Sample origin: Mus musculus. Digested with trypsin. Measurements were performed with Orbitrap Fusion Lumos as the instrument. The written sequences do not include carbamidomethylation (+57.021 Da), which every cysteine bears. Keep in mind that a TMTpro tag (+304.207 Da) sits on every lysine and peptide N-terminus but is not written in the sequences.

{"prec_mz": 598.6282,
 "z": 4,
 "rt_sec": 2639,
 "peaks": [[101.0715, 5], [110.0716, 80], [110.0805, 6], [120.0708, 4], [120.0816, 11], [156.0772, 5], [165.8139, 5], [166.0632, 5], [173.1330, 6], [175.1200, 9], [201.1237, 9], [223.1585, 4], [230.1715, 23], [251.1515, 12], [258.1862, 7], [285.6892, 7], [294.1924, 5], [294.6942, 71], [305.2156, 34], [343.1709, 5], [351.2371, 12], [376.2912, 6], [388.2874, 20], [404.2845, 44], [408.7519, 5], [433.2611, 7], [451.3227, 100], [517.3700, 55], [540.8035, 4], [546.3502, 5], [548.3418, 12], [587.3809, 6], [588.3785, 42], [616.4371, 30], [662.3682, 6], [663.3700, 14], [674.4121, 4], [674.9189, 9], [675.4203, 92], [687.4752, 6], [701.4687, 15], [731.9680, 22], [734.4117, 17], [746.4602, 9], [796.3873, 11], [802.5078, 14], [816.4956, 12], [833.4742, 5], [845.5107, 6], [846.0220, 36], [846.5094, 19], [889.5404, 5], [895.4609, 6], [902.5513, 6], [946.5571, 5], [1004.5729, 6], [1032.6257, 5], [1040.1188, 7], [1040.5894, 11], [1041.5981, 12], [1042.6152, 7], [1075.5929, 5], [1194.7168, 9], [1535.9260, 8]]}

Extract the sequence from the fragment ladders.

In neutral form, the 4+ precursor at m/z 598.6282 has a mass of 2390.484 Da.

For the y series, read from the C-terminus and start from water plus a proton (19.018):
y1 451.3227: +432.3049 = K(+304.21)
y2 588.3785: +137.0558 = H
y3 701.4687: +113.0902 = L/I
y4 816.4956: +115.0269 = D
Difference between MH+ and the last y ion: 1575.00 = an unread stretch

From a start of one proton (1.007), the b ions read from the N-terminal end:
b1 404.2845: +403.2772 = V with the terminal +304.21
b2 517.3700: +113.0855 = L/I
b3 616.4371: +99.0671 = V
b4 687.4752: +71.0381 = A
b5 802.5078: +115.0326 = D

Across the two ladders, b 802.5078 to the complement of y 816.4956: 773.49 = an unread stretch

Result: VLVAD[773.49 Da]DLHK, incomplete where a mass is shown. L is written for L/I.

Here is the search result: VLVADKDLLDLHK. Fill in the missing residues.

773.49 = K(+304.21)DLL (calculated 773.497)
The whole peptide comes to 2390.472 Da, against 2390.484 measured.

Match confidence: 99%
Matched peaks:
- 110.07: H immonium
- 223.16: internal LH-CO
- 251.15: internal LH
- 294.69: y2++
- 305.22: intact tag
- 351.24: y3++
- 376.29: a1
- 404.28: b1
- 408.75: y4++
- 451.32: y1
- 517.37: b2
- 548.34: internal DK
- 588.38: y2
- 616.44: b3
- 663.37: internal DKD
- 675.42: b7++
- 687.48: b4
- 701.47: y3
- 731.97: b8++
- 802.51: b5
- 816.50: y4
- 846.02: b10++
- 902.55: b11++